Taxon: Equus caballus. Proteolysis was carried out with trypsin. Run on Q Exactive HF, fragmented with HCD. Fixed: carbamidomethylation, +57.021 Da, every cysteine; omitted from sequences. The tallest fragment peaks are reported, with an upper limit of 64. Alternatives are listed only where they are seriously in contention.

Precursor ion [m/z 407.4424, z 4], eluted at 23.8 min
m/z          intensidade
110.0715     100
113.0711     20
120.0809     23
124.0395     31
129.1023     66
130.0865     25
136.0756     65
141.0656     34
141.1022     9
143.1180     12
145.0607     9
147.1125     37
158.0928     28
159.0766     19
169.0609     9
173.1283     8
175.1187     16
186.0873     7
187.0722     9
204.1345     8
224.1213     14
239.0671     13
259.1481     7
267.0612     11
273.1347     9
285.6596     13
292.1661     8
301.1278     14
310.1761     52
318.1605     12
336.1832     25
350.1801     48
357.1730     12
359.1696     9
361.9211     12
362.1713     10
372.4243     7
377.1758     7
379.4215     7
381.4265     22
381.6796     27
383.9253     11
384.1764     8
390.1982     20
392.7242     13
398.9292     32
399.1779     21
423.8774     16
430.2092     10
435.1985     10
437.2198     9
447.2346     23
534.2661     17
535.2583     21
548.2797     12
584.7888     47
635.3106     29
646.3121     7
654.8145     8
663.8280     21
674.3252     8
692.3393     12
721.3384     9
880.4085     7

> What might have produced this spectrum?
NADGTVRYDSTHYK (confidence 0.99)

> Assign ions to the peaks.
m/z 110.0715: H immonium
m/z 129.1023: y1-18
m/z 130.0865: y1-17
m/z 136.0756: Y immonium
m/z 141.0656: int GT-18
m/z 147.1125: y1
m/z 158.0928: a2
m/z 159.0766: int GT
m/z 169.0609: b2-17
m/z 186.0873: b2
m/z 187.0722: int AD
m/z 224.1213: y3^2
m/z 273.1347: int HY-28
m/z 292.1661: y2-18
m/z 301.1278: int HY
m/z 310.1761: y2
m/z 318.1605: y5^2
m/z 357.1730: y8^3
m/z 390.1982: y9^3
m/z 423.8774: y10^3
m/z 430.2092: y3-17
m/z 435.1985: int RYD
m/z 447.2346: y3
m/z 534.2661: int VRYD
m/z 535.2583: y8^2
m/z 548.2797: y4
m/z 584.7888: y9^2
m/z 635.3106: y5
m/z 654.8145: y11-18^2
m/z 663.8280: y11^2
m/z 721.3384: y12^2

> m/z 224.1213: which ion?
For m/z 224.1213, the assignment is y3^2: the last 3 residues (HYK), charge 2+.

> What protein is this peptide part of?
Aldo-keto reductase family 1 member A1 (AKR1A1, K9K2L1), residues 127 to 140 (shared; other genes: 1).